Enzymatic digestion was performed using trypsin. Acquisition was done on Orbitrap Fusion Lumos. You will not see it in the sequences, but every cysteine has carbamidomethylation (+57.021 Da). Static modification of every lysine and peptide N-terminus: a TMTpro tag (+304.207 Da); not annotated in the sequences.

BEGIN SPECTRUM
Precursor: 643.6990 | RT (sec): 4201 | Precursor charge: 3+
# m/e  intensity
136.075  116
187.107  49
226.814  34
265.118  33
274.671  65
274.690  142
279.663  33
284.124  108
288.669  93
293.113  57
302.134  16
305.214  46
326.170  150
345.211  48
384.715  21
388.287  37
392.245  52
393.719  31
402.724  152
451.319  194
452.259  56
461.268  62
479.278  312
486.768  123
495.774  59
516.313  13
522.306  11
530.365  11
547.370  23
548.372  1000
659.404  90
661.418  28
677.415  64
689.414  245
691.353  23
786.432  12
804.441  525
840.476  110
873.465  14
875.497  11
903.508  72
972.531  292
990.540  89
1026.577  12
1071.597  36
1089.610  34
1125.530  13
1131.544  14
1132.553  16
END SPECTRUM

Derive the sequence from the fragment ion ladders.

The precursor's neutral mass is 1928.075 Da, given m/z 643.6990 and charge 3+.

y series, C-terminal end first, starting from the mass of water plus a proton (19.018):
y1 451.319: +432.301 = K(+304.21)
y2 548.372: +97.053 = P
y3 677.415: +129.043 = E
y4 840.476: +163.061 = Y
y6 1026.577: +186.101 = possibly S + V (order not shown)
Taking the last y ion from MH+ leaves 902.51 = a gap of unknown composition

With a proton (1.007) as the starting point, the b ladder from the N-terminus reads:
b1 392.245: +391.238 = S with the terminal +304.21
b2 479.278: +87.033 = S
b4 689.414: +210.136 = possibly L/I + P (order not shown)
b5 804.441: +115.027 = D
b6 903.508: +99.067 = V
b7 990.540: +87.032 = S
b8 1089.610: +99.070 = V

So far the sequence reads SS[210.136]DVSVYEPK, with masses in place of the unread parts.

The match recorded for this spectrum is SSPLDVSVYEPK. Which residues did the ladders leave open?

PL accounts for the 210.136 gap (calc. 210.137).
The whole peptide comes to 1928.075 Da, against 1928.075 measured.

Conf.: 99%
Explained peaks:
451.319 y1+
548.372 y2+
274.690 y2++
677.415 y3+
840.476 y4+
1026.577 y6+
392.245 b1+
479.278 b2+
689.414 b4+
804.441 b5+
903.508 b6+
990.540 b7+
1089.610 b8+
530.365 y2-H2O+
659.404 y3-H2O+
461.268 b2-H2O+
786.432 b5-H2O+
972.531 b7-H2O+
1071.597 b8-H2O+
661.418 a4+
187.107 internal VS
265.118 internal YE-CO
284.124 internal DVS-H2O
293.113 internal YE
302.134 internal DVS
326.170 internal PLD
136.075 immonium Y
305.214 cleaved tag